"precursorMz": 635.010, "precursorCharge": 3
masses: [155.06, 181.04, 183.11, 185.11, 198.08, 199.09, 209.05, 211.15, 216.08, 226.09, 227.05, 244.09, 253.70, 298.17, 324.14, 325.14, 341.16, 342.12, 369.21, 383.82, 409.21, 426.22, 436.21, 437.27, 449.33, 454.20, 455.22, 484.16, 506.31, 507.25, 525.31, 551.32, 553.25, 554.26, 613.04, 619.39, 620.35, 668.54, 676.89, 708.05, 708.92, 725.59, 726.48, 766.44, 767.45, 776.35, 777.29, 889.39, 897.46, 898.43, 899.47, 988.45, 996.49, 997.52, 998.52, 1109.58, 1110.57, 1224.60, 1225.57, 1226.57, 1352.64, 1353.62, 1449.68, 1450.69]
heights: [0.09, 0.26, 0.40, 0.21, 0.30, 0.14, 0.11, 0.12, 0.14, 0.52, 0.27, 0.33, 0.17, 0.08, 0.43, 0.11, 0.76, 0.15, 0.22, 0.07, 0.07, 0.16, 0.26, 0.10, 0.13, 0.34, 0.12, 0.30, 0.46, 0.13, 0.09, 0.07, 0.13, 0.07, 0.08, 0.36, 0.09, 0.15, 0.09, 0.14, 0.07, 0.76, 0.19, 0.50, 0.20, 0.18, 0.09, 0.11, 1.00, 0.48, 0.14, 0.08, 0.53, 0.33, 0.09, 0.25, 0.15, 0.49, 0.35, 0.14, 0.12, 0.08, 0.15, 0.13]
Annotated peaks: 185.11 y1 +R[+10.0083], 298.17 y2 +L, 369.21 y3 +A, 506.31 y4 +H, 253.70 y4^2, 619.39 y5 +L, 766.44 y6 +F, 383.82 y6^2, 897.46 y7 +M, 449.33 y7^2, 996.49 y8 +V, 1109.58 y9 +L, 1224.60 y10 +D, 613.04 y10^2, 409.21 y10^3, 1352.64 y11 +Q, 676.89 y11^2, 1449.68 y12 +P, 725.59 y12^2, 484.16 y12^3, 244.09 b2 +QD, 341.16 b3 +P, 551.32 b5 +LP, 226.09 b2-18, 324.14 b3-17, 436.21 b4-18, 776.35 b7-18, 889.39 b8-18, 988.45 b9-18, 216.08 a2, 426.22 a4, 454.20 b4 or b8^2, 437.27 b4-18+i, 507.25 y4+i, 620.35 y5+i, 767.45 y6+i, 898.43 y7+i, 997.52 y8+i, 1110.57 y9+i, 1225.57 y10+i, 1353.62 y11+i, 1450.69 y12+i
Top candidate: QDPLPQDLVMFLHALR[+10.0083]
Probability: 99%
Next best: n/a
Modifications: a heavy SILAC label on R16; Molecular formula: C80[13C]6H137N19[15N]4O23S; Monoisotopic mass: 1902.0061 Da; Residues the ladder does not order: Q1-D2

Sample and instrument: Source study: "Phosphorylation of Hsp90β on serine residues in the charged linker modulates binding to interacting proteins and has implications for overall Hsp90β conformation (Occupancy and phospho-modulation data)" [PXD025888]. The sample analysed here came from Homo sapiens. Instrument for these spectra: Orbitrap Fusion. Low-resolution MS/MS; allow 0.5 m/z on fragment masses.